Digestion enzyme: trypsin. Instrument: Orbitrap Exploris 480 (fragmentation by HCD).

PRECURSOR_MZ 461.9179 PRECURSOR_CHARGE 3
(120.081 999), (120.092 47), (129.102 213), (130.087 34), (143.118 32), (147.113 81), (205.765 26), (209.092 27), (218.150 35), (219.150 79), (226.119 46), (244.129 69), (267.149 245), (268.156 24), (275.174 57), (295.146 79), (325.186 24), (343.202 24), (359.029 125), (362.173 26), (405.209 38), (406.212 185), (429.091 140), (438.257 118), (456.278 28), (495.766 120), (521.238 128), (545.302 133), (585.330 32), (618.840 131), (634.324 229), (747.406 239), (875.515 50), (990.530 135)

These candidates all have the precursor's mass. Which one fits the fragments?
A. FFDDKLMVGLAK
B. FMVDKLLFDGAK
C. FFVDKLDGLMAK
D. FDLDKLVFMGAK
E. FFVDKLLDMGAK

Chosen: E (FFVDKLLDMGAK). Matched fragment ions of the b and y series: 5 for A, 4 for B, 11 for C, 5 for D and 14 for E.

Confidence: almost certain, 99%
Peaks accounted for:
120.081 immonium F
129.102 y1-H2O
130.087 y1-NH3
147.113 y1
218.150 y2
244.129 DK internal
267.149 a2
275.174 y3
295.146 b2
362.173 FVD internal
406.212 y4
438.257 y8++
495.766 y9++
521.238 y5
545.302 y10++
618.840 y11++
634.324 y6
747.406 y7
875.515 y8
990.530 y9